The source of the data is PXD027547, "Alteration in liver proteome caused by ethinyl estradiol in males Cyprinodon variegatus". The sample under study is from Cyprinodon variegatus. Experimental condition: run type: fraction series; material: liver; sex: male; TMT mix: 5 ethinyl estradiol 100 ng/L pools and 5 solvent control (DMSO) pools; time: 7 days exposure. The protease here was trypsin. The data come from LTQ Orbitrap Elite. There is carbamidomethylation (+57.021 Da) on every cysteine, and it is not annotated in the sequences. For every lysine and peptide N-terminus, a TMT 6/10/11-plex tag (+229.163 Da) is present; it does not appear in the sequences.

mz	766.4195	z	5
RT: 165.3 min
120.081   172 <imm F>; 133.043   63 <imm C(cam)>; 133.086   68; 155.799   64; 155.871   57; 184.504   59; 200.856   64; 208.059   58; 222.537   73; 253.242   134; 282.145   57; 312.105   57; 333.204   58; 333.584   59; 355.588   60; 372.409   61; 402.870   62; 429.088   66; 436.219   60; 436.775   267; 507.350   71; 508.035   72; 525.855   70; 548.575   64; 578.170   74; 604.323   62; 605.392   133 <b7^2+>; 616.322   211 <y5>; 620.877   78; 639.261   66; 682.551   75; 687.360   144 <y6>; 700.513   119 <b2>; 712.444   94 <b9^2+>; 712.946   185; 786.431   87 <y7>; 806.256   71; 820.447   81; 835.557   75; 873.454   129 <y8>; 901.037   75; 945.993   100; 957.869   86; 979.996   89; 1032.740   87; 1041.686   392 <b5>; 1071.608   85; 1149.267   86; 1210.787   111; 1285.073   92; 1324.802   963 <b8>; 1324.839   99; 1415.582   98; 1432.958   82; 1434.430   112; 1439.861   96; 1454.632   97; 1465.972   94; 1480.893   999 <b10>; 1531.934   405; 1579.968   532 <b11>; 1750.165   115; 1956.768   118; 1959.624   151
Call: LKPPFPADVGVFGCPTTVANVETVSVAPAICR
Confidence: high
Alternative assignments: none found
Chemical formula: C167[13C]8H281N41[15N]2O48S2
Mass error: +2.4 ppm
Explained intensity: 46%
Backbone bonds with an ion: 11 of 31
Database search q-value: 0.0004
Protein's organism: Cyprinodon variegatus
Measured neutral mass: 3827.061 Da